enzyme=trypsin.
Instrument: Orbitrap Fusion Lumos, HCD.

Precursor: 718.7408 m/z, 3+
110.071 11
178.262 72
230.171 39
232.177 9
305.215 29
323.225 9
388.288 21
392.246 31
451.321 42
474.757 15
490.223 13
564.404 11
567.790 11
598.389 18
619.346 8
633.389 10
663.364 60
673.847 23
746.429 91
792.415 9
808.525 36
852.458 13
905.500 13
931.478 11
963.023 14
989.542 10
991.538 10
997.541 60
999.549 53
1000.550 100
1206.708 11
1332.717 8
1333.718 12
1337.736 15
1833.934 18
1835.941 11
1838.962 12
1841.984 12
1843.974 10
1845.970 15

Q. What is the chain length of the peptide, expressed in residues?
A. 14 residues long.

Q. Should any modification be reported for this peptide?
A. Reportable modification: yes; a TMTpro tag on the N-terminus and a TMTpro tag on K14.

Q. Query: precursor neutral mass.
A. 2153.201 Da, where the mass equals 3 times (m/z − 1.00728).

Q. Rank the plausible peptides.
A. [TMTpro]-SVGDERPATEPLFK[TMTpro] 99%

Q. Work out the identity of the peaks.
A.
451.321 → y1+
598.389 → y2+
808.525 → y4+
1206.708 → y8+
746.429 → y10++
392.246 → b1+
663.364 → b4+
792.415 → b5+
474.757 → b6++
673.847 → b10++
852.458 → b13++
931.478 → b6-NH3+
305.215 → whole tag

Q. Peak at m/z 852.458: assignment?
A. The m/z 852.458 peak is b13++, meaning the first 13 residues (SVGDERPATEPLF), charge 2+.

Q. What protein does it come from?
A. Spectrin beta chain (Sptb, Q3UGX2), residues 2142 to 2155.